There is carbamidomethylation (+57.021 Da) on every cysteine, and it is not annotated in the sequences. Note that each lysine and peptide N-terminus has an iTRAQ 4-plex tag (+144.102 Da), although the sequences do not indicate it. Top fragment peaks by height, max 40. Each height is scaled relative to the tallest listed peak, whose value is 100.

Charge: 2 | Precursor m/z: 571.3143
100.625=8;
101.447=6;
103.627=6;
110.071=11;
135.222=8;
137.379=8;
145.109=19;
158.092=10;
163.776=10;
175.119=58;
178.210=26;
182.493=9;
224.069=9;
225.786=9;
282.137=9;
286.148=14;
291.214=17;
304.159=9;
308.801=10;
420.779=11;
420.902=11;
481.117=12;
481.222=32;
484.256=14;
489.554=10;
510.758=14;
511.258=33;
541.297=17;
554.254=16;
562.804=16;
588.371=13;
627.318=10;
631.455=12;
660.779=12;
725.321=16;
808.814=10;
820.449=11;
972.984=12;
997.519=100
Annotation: 175.119 y1 +R, 304.159 y2 +E, 554.254 y4 +YS, 725.321 y6 +GN, 588.371 b3 +KGN, 484.256 b6^2 +YSE, 158.092 y1-17, 286.148 y2-18, 820.449 b5-18, 562.804 p-17^2, 145.109 whole tag
Likeliest peptide: KGNYSER
Confidence: probable
Not ruled out: -
Mods: only the fixed ones
Molecular formula: C43[13C]6H80N14[15N]2O15
Calculated mass: 1140.6131 Da
Matched intensity: 30%
Measured neutral mass: 1140.614 Da
Residues the ladder does not order: G2-N3, Y4-S5

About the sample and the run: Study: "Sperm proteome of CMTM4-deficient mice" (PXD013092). Source species: Mus musculus. Recorded for this sample: material: sperm; itraq mix: Cmtm4 knockout and wild type. Protease used: trypsin. The mass spectrometer was Q Exactive.